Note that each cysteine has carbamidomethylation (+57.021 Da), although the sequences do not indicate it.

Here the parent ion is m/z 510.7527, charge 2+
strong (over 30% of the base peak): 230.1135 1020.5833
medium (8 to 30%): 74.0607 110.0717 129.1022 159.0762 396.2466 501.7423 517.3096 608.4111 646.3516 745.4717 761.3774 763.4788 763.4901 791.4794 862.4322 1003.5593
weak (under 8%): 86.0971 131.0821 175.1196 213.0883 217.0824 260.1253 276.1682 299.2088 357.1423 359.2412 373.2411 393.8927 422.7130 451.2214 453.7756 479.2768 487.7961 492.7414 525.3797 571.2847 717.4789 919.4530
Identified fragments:
ion	m/z
a1	74.0607
immonium L/I	86.0971
a2	131.0821
b2	159.0762
y1	175.1196
b3	260.1253
y2	276.1682
b4-H2O	357.1423
y8-H2O++	422.7130
y9-H2O++	451.2214
parent-H2O++	501.7423
y5	517.3096
y6	646.3516
y7	761.3774
y8	862.4322
y9	919.4530
Leading candidate: TGTDEGALTR [confident]
PTMs: none | Elemental formula: C40H69N13O18 | Monoisotopic mass: 1019.4884 Da | Cleavages seen: 7 of 9 | Observed mass: 1019.491 Da | Residues the ladder does not order: G6-L8

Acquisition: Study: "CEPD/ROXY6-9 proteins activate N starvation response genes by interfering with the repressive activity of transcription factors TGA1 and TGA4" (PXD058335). Sample species: Arabidopsis thaliana. Sample conditions: strain: Col-0; material: root; treatment: biotin 150 µM, 1 h; extract: streptavidin pull-down of biotinylated proteins. The proteins had been digested by trypsin. Instrument used: Q Exactive HF. Fragment m/z values are singly charged equivalents where a charge could be assigned, and as recorded otherwise.